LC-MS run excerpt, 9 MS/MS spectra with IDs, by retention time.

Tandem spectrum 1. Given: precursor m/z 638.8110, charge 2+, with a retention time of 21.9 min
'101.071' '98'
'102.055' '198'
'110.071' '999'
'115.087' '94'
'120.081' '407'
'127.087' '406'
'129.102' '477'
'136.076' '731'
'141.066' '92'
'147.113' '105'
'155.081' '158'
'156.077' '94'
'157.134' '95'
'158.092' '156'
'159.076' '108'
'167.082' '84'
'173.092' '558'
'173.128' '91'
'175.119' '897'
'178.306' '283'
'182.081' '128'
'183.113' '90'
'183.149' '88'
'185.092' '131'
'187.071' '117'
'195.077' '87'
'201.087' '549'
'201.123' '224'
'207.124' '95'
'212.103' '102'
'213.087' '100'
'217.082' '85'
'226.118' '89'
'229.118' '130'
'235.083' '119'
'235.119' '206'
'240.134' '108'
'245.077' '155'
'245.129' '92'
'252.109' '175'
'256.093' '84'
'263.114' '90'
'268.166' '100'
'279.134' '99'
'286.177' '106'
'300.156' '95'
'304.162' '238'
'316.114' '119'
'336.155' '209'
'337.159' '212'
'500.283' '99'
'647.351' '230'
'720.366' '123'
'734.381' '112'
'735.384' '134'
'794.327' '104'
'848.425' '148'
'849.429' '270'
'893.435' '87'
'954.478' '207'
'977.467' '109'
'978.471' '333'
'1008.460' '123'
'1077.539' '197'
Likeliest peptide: AEVENSPFVER [99%]
Taxon: Scylla paramamosain
Observed mass: 1275.607 Da
Residues whose order the peaks leave open: A1-E2, P7-V9
Identified fragments: imm(E) at 102.06; imm(F) at 120.08; y1-NH3 at 158.09; a2 at 173.09; y1 at 175.12; b2 at 201.09; b3 at 300.16; y2 at 304.16; y5 at 647.35; y6 at 734.38; y7 at 848.43; y8 at 977.47

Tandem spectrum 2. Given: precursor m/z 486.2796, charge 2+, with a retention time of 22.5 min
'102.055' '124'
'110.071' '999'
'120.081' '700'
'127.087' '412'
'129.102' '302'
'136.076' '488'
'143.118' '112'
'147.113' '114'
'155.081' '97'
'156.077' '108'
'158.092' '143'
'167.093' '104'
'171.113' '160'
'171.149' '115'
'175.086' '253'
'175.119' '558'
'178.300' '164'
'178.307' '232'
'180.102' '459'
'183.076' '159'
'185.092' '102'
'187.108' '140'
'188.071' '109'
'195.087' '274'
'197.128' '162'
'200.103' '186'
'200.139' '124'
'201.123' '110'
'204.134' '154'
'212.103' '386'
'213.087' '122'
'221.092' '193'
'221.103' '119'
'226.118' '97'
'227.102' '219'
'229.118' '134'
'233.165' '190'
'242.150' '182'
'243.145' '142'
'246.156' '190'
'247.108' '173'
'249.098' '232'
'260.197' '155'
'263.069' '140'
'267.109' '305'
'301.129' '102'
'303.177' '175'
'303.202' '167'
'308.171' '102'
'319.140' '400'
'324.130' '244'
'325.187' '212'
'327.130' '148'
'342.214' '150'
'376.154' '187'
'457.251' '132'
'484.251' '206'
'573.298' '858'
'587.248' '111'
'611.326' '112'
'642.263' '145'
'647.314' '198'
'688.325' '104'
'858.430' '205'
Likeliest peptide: AQLQIDVGK [90%]
Taxon: Scylla paramamosain
Observed mass: 970.545 Da
Residues whose order the peaks leave open: A1-Q2, L3-D6
Identified fragments: y1-H2O at 129.10; y1 at 147.11; b2-NH3 at 183.08; y2-NH3 at 187.11; b2 at 200.10; y2 at 204.13; y3 at 303.20

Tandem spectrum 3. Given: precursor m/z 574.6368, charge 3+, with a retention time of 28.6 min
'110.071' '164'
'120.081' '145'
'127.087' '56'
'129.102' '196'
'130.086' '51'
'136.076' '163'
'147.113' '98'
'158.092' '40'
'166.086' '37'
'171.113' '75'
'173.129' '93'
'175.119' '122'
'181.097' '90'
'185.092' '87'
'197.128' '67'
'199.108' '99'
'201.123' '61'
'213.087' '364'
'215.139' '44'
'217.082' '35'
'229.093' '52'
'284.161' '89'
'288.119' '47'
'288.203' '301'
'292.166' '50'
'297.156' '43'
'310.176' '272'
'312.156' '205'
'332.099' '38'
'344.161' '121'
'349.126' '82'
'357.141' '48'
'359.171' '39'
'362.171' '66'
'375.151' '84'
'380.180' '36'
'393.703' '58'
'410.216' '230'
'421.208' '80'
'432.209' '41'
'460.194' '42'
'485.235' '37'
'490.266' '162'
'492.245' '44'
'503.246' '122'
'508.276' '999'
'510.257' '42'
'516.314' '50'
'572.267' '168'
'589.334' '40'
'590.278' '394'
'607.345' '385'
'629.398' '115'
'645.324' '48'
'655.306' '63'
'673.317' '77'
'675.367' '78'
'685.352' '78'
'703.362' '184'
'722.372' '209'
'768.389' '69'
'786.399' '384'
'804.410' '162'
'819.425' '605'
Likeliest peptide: KSSEASITVPDVPTYK [99%]
Observed mass: 1720.889 Da
Residues whose order the peaks leave open: K1-E4, P13-T14
Identified fragments: y1-H2O at 129.10; y1-NH3 at 130.09; imm(Y) at 136.08; y1 at 147.11; int(SI-CO) at 173.13; int(PD-CO) at 185.09; int(VP) at 197.13; b2-NH3 at 199.11; int(SI) at 201.12; int(PD) at 213.09; int(IT) at 215.14; int(SE) at 217.08; int(SEA) at 288.12; y2-H2O at 292.17; y2 at 310.18; int(VPD) at 312.16; int(PTY-H2O) at 344.16; int(PTY) at 362.17; int(SSEA) at 375.15; b8-H2O++ at 393.70; y7++ at 410.22; b4 at 432.21; b5-H2O at 485.24; y4-H2O at 490.27; b5 at 503.25; y4 at 508.28; int(PDVPT) at 510.26; b6-H2O at 572.27; y5-H2O at 589.33; b6 at 590.28; y5 at 607.35; int(PDVPTY) at 673.32; a7 at 675.37; b7-H2O at 685.35; b7 at 703.36; y6 at 722.37; b8-H2O at 786.40; b8 at 804.41; y7 at 819.43

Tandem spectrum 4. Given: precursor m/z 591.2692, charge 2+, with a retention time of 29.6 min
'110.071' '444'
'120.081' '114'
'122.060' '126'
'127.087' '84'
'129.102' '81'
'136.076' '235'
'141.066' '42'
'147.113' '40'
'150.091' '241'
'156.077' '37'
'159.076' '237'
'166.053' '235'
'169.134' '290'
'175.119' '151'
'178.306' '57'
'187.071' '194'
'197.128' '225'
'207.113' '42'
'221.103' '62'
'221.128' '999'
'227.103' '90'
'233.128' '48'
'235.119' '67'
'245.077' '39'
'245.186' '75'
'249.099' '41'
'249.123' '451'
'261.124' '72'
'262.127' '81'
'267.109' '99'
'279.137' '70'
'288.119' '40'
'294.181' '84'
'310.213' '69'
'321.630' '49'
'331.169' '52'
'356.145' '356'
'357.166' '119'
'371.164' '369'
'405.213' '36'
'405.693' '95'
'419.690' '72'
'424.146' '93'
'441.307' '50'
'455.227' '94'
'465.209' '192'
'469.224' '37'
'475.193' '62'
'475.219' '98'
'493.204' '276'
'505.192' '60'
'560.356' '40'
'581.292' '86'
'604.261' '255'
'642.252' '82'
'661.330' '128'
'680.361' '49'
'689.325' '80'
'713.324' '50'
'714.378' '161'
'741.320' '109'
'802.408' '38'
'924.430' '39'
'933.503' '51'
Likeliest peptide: DAADEVSAEFK [90%]
Taxon: Scylla paramamosain
Observed mass: 1180.524 Da
Residues whose order the peaks leave open: D1-A2, D4-E5, S7-E9
Identified fragments: imm(F) at 120.08; y1-H2O at 129.10; y1 at 147.11; a2 at 159.08; b2 at 187.07; y2 at 294.18; y3-H2O at 405.21; y5 at 581.29; y6 at 680.36; y8 at 924.43

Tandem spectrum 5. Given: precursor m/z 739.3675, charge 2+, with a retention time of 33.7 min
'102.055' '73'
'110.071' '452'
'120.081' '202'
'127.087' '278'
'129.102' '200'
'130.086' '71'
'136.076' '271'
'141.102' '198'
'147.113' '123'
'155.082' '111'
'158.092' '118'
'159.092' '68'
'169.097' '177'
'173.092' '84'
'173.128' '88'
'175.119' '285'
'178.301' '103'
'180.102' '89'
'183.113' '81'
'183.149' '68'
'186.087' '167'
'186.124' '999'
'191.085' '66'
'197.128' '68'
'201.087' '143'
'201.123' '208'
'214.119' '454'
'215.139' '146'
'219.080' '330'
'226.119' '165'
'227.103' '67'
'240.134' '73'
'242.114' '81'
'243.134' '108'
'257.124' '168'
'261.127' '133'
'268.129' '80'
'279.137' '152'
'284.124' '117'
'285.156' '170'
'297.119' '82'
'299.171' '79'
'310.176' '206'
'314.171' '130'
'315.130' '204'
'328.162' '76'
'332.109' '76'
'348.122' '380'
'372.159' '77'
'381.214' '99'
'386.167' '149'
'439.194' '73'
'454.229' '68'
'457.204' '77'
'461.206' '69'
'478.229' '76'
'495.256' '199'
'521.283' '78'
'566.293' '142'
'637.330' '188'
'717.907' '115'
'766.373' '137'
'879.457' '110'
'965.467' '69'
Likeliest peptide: NVAENALEAANAYK [99%]
Taxon: Scylla paramamosain
Observed mass: 1476.720 Da
Residues whose order the peaks leave open: N1-V2, E4-A6
Identified fragments: imm(E) at 102.06; y1-H2O at 129.10; y1-NH3 at 130.09; imm(Y) at 136.08; y1 at 147.11; a2 at 186.12; b2 at 214.12; int(AAN) at 257.12; b3-NH3 at 268.13; b3 at 285.16; int(AEN-H2O) at 297.12; int(NAL) at 299.17; y2 at 310.18; int(ALE) at 314.17; int(AEN) at 315.13; int(AANA) at 328.16; y3 at 381.21; int(AENA) at 386.17; y4-NH3 at 478.23; y4 at 495.26; y5 at 566.29; y6 at 637.33; y7 at 766.37; y8 at 879.46; b10-H2O at 965.47

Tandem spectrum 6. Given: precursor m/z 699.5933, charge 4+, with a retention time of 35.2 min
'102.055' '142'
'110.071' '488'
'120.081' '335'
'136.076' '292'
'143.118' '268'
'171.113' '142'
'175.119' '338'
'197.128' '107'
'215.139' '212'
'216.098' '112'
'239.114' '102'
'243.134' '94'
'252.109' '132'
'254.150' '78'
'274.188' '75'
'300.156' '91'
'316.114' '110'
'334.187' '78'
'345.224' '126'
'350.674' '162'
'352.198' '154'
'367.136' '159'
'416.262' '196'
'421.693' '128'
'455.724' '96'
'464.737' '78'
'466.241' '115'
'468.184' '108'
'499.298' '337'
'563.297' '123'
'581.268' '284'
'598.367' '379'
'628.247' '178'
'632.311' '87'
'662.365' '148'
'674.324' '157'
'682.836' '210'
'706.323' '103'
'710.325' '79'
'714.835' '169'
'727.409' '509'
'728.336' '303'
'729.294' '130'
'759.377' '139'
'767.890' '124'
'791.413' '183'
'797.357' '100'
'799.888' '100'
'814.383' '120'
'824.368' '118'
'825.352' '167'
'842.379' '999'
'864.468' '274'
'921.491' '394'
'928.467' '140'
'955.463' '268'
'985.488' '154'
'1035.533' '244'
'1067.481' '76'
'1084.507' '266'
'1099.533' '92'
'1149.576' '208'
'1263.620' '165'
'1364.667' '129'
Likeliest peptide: LTHNDFNIEIGITNNNGHEVM(+15.99)AAVR [99%]
Taxon: Scylla paramamosain
Observed mass: 2794.344 Da
Residues whose order the peaks leave open: L1-T2, G11-I12, T13-N15
Identified fragments: imm(E) at 102.06; imm(H) at 110.07; imm(F) at 120.08; int(IG-CO) at 143.12; int(IG) at 171.11; y1 at 175.12; b2-H2O at 197.13; b2 at 215.14; int(TN) at 216.10; int(TH) at 239.11; int(IE) at 243.13; int(HN) at 252.11; y2 at 274.19; int(EIG) at 300.16; b3-H2O at 334.19; y3 at 345.22; b3 at 352.20; int(HND) at 367.14; y4 at 416.26; b7++ at 421.69; y8++ at 464.74; b4 at 466.24; int(THND) at 468.18; y5-CH4SO at 499.30; y5 at 563.30; b5 at 581.27; y6-CH4SO at 598.37; y6 at 662.37; y13-CH4SO++ at 682.84; y13-NH3++ at 706.32; b6-H2O at 710.33; y13++ at 714.84; y7-CH4SO at 727.41; b6 at 728.34; y15-CH4SO++ at 767.89; y7 at 791.41; y15++ at 799.89; a7 at 814.38; b7-H2O at 824.37; b7-NH3 at 825.35; b7 at 842.38; y8-CH4SO at 864.47; y9-CH4SO at 921.49; y8 at 928.47; b8 at 955.46; y9 at 985.49; y10-CH4SO at 1035.53; b9 at 1084.51; y10 at 1099.53; y11-CH4SO at 1149.58; y12-CH4SO at 1263.62; y13-CH4SO at 1364.67

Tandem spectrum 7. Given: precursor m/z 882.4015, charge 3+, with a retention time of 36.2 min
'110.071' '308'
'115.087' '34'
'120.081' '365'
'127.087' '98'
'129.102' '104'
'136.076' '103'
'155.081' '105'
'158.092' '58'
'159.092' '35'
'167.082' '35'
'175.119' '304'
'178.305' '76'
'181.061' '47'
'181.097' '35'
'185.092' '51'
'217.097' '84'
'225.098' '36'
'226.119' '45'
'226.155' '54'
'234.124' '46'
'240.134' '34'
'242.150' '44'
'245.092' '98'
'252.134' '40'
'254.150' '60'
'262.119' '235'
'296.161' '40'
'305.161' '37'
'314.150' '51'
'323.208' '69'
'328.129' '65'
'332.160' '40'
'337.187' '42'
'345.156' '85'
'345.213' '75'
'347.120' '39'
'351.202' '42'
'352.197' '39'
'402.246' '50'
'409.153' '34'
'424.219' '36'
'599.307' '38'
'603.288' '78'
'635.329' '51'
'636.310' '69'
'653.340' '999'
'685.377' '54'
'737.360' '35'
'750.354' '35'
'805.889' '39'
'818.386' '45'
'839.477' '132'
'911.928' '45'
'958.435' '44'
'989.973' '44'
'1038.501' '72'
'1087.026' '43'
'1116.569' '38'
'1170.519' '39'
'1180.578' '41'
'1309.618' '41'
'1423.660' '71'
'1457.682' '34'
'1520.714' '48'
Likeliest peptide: FNM(+15.99)PPGVM(+15.99)EHFETATRDPSFFR [90%]
Observed mass: 2644.183 Da
Residues whose order the peaks leave open: F1-N2, P4-E9, F11-E12, T13-D17, P18-F21
Identified fragments: imm(H) at 110.07; imm(F) at 120.08; int(PG-CO) at 127.09; int(PG) at 155.08; y1-NH3 at 158.09; int(PS-H2O) at 167.08; y1 at 175.12; int(PS) at 185.09; a2 at 234.12; b2-NH3 at 245.09; int(PPG) at 252.13; int(PGV) at 254.15; b2 at 262.12; y2-NH3 at 305.16; int(PSF-H2O) at 314.15; int(PSF) at 332.16; b3-CH4SO at 345.16; int(PPGV) at 351.20; b3 at 409.15; y10++ at 599.31; y5-H2O at 635.33; y5-NH3 at 636.31; y5 at 653.34; y12++ at 737.36; y6-H2O at 750.35; y13++ at 805.89; y10-NH3 at 1180.58; y11-NH3 at 1309.62

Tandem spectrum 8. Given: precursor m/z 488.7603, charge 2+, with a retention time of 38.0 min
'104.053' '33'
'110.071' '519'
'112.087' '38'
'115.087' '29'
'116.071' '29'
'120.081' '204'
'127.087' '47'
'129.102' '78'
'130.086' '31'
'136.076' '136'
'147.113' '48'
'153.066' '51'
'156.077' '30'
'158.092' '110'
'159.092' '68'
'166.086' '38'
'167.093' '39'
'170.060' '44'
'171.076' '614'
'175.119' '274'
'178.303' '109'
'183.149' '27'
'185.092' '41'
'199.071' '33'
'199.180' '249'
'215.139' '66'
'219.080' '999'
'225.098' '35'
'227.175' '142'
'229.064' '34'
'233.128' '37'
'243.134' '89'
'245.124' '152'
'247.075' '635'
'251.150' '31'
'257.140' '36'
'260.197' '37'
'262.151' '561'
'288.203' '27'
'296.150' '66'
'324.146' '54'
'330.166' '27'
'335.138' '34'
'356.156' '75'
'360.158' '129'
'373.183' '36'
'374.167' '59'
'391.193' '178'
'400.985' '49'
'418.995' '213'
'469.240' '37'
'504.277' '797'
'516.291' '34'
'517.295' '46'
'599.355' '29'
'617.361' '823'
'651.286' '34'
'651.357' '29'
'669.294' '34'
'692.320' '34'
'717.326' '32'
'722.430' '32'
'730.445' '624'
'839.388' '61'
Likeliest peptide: DMLILESR [99%]
Observed mass: 975.506 Da
Residues whose order the peaks leave open: D1-M2
Identified fragments: imm(M) at 104.05; imm(R-NH3) at 112.09; y1-NH3 at 158.09; y1 at 175.12; int(LI-CO) at 199.18; int(LE-CO) at 215.14; a2 at 219.08; int(LI) at 227.18; b2-H2O at 229.06; int(LE) at 243.13; y2-NH3 at 245.12; b2 at 247.08; y2 at 262.15; int(LES) at 330.17; b3 at 360.16; y3-H2O at 373.18; y3-NH3 at 374.17; y3 at 391.19; y4 at 504.28; y5-H2O at 599.36; y5 at 617.36; y6 at 730.45

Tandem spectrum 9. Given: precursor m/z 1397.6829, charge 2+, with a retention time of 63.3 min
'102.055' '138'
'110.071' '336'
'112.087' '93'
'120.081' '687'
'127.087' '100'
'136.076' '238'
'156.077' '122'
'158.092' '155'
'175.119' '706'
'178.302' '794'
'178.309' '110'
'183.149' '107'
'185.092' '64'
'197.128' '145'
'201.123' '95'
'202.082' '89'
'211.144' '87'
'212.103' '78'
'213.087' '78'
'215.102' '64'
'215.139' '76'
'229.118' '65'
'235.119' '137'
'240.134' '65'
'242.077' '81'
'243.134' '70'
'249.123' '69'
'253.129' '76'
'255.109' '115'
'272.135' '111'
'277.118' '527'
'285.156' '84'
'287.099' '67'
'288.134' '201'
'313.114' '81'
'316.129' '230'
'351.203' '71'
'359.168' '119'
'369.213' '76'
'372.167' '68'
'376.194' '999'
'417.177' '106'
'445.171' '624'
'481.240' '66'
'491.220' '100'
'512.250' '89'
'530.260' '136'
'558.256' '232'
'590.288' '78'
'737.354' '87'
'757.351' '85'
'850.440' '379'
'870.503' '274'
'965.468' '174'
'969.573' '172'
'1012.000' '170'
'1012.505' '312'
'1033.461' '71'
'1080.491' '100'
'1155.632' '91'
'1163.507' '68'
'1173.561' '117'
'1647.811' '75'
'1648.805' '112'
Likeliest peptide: (-17.03)-QGFEIVDGNLQNFIRDDLFVDSNR [90%]
Taxon: Scylla paramamosain
Observed mass: 2793.351 Da
Residues whose order the peaks leave open: Q1-F3, V6-D7, G8-R15, S22-N23
Identified fragments: imm(E) at 102.06; imm(R-NH3) at 112.09; imm(F) at 120.08; y1-NH3 at 158.09; y1 at 175.12; int(DL-CO) at 201.12; int(SN) at 202.08; int(VD) at 215.10; int(EI-CO) at 215.14; int(DL) at 229.12; int(EI) at 243.13; int(FE-CO) at 249.12; y2-NH3 at 272.14; int(FE) at 277.12; int(GNL) at 285.16; int(DGN) at 287.10; a3 at 288.13; b3 at 316.13; y3-NH3 at 359.17; y3 at 376.19; a4 at 417.18; b4 at 445.17; y4 at 491.22; a5 at 530.26; b5 at 558.26; y5 at 590.29; y6 at 737.35; y7 at 850.44; y8 at 965.47; y17++ at 1012.00; y17++ isotope at 1012.51; y9 at 1080.49

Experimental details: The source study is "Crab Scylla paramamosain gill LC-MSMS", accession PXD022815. The specimen is from Scylla paramamosain. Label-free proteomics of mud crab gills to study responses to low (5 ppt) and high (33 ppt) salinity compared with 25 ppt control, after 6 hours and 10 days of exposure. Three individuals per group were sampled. Gill proteins extracted with 8 M urea and sonication, cleaned up, separated by SDS-PAGE in five fractions, in-gel trypsin digestion, fractions pooled; C18 nanoLC with 194 min gradient on Orbitrap Fusion Lumos, DDA HCD; MaxQuant LFQ. Enzymatic digestion was performed using trypsin. Note that the data were acquired on Orbitrap Fusion Lumos with HCD fragmentation.